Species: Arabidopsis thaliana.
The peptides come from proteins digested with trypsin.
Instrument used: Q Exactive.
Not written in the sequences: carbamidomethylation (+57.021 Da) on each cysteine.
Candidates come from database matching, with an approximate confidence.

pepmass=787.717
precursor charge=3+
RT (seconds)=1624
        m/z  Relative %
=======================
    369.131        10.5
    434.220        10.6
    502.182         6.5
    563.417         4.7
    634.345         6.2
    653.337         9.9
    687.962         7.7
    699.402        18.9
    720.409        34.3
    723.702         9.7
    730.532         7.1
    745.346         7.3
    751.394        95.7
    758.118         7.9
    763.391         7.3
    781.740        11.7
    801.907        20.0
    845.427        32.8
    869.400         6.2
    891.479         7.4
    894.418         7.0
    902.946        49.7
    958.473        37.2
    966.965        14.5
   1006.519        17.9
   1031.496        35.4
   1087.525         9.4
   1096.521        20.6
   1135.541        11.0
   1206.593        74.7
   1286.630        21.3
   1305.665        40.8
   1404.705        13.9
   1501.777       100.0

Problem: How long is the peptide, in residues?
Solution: The peptide has 22 residues.

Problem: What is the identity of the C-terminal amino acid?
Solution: Lysine (K)

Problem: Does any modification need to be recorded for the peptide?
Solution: No, there is none to report.

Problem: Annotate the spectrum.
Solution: 434.220 [y4]; 634.345 [y6 +TV]; 763.391 [y7 +E]; 891.479 [y8 +K]; 1006.519 [y9 +D]; 1135.541 [y10 +E]; 1206.593 [y11 +A]; 1305.665 [y12 +V]; 653.337 [y12²⁺]; 1404.705 [y13 +V]; 1501.777 [y14 +P]; 751.394 [y14²⁺]; 801.907 [y15²⁺ +T]; 845.427 [y16²⁺ +S]; 902.946 [y17²⁺ +D]; 966.965 [y18²⁺ +Q]; 1031.496 [y19²⁺ +E]; 894.418 [y17-NH3²⁺]; 958.473 [y18-NH3²⁺]; 502.182 [EEQD internal]

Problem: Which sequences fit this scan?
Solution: AVEEQDSTPVVAEDKETVASEK (almost certain, 99%)

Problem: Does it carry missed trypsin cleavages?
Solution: The number of missed sites is 1: after K15.

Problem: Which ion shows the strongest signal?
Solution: The identity of the m/z 1501.777 peak is y14: the last 14 residues (PVVAEDKETVASEK), charge 1+.

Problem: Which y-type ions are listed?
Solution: y4, y6, y7, y8, y9, y10, y11, y12, y13, y14, y15, y16, y17, y18 and y19.